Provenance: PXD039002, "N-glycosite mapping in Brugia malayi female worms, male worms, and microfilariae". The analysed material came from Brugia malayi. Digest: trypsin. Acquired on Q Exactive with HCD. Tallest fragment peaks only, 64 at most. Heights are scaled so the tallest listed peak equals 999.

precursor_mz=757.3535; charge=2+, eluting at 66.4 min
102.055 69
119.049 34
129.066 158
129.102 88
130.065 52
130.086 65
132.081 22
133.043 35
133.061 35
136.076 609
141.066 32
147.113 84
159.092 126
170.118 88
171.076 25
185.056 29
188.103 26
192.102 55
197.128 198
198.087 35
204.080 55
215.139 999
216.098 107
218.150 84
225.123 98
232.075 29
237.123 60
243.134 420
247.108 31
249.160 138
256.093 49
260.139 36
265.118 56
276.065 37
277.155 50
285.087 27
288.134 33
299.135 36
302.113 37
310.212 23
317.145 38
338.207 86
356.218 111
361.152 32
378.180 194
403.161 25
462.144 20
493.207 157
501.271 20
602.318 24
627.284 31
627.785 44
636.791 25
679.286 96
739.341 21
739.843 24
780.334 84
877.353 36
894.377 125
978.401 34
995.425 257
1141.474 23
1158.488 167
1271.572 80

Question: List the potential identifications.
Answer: EILYTNTWDC(cam)AK [very high, 99%]

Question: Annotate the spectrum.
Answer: {"y1+": 147.113, "y2+": 218.150, "y3+": 378.180, "y4+": 493.207, "y5+": 679.286, "y6+": 780.334, "y7+": 894.377, "y8+": 995.425, "y9+": 1158.488, "y10+": 1271.572, "b2+": 243.134, "b3+": 356.218, "y1-H2O+": 129.102, "y1-NH3+": 130.086, "y3-NH3+": 361.152, "y7-NH3+": 877.353, "y8-NH3+": 978.401, "y10-H2O++": 627.284, "b2-H2O+": 225.123, "b3-H2O+": 338.207, "b4-H2O+": 501.271, "b5-H2O+": 602.318, "a1+": 102.055, "a2+": 215.139, "internal-TN-CO": 188.103, "internal-TN-H2O": 198.087, "internal-C(cam)A-CO": 204.080, "internal-TN": 216.098, "internal-C(cam)A": 232.075, "internal-YT-CO": 237.123, "internal-YT-H2O": 247.108, "internal-LY-CO": 249.160, "internal-TW-CO": 260.139, "internal-YT": 265.118, "internal-DC(cam)": 276.065, "internal-LY": 277.155, "internal-TW": 288.134, "internal-TNT-H2O": 299.135, "internal-WD": 302.113, "internal-TNT": 317.145, "internal-TWD": 403.161, "internal-WDC(cam)": 462.144, "imm. C(cam)": 133.043, "imm. Y": 136.076, "imm. W": 159.092, "y10-H2O++ 13C": 627.785}

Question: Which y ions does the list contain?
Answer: y1, y2, y3, y4, y5, y6, y7, y8, y9 and y10.